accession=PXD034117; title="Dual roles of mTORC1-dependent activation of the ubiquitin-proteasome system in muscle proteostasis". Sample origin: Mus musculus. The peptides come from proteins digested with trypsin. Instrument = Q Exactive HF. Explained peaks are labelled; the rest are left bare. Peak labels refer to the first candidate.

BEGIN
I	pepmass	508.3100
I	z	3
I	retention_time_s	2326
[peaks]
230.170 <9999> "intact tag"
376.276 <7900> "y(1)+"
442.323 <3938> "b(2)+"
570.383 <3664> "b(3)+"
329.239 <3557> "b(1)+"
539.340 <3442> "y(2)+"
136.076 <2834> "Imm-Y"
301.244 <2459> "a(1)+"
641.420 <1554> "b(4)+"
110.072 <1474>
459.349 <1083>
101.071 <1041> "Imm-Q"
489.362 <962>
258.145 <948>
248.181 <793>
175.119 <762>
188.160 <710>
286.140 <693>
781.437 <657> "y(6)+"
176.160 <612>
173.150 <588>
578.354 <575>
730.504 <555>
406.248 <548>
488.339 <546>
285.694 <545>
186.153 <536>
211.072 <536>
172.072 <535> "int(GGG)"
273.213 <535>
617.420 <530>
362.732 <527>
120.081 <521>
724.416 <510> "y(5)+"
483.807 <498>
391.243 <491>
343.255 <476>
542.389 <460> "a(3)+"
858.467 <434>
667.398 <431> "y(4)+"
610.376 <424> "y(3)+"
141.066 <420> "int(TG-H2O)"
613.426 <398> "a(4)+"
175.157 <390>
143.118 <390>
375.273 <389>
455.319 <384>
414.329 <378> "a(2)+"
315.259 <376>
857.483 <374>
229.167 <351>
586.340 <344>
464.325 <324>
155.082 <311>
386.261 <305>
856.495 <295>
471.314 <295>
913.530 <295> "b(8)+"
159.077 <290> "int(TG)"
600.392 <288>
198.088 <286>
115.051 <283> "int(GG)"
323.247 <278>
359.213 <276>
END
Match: (tmt)-VIQATGGGAYK(tmt)
Estimated confidence: fairly high, 90%
Alternative assignments: n/a
Share of listed intensity explained: 67%
Cleavages seen: 10 of 10
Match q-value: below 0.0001
From protein: 4'-phosphopantetheine phosphatase (Pank4, Q80YV4)
Organism: Mus musculus